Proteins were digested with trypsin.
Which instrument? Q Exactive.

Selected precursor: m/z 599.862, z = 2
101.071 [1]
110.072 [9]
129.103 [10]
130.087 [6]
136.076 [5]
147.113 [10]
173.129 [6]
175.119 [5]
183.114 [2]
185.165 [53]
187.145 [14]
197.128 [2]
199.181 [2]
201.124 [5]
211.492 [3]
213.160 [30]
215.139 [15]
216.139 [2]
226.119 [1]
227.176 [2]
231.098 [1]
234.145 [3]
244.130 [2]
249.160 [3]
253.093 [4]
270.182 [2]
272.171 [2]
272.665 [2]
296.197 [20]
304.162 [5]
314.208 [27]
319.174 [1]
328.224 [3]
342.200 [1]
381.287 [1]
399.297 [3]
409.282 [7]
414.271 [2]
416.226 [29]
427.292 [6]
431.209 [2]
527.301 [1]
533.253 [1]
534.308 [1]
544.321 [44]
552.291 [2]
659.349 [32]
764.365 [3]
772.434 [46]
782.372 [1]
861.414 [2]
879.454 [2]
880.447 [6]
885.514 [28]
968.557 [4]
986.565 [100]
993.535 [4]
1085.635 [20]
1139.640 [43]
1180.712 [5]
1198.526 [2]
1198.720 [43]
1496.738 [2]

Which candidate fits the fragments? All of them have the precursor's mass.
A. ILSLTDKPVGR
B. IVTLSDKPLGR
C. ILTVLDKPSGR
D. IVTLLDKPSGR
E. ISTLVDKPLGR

The answer is D. Matched b and y ions stand at 7 for A, 8 for B, 11 for C, 13 for D and 3 for E.

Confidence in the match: 0.99
Fragment ions:
173.129: int VT-28
175.119: y1
183.114: int VT-18
185.165: a2
187.145: int TL-28
197.128: int TL-18
199.181: int LL-28
201.124: int VT
213.160: b2
215.139: int TL
227.176: int LL
244.130: int DK
272.665: y5(2+)
296.197: b3-18
314.208: b3
319.174: y3
328.224: int TLL
342.200: int LLD
399.297: a4
409.282: b4-18
416.226: y4
427.292: b4
544.321: y5
659.349: y6
772.434: y7
885.514: y8
968.557: y9-18
986.565: y9
1085.635: y10
1198.720: p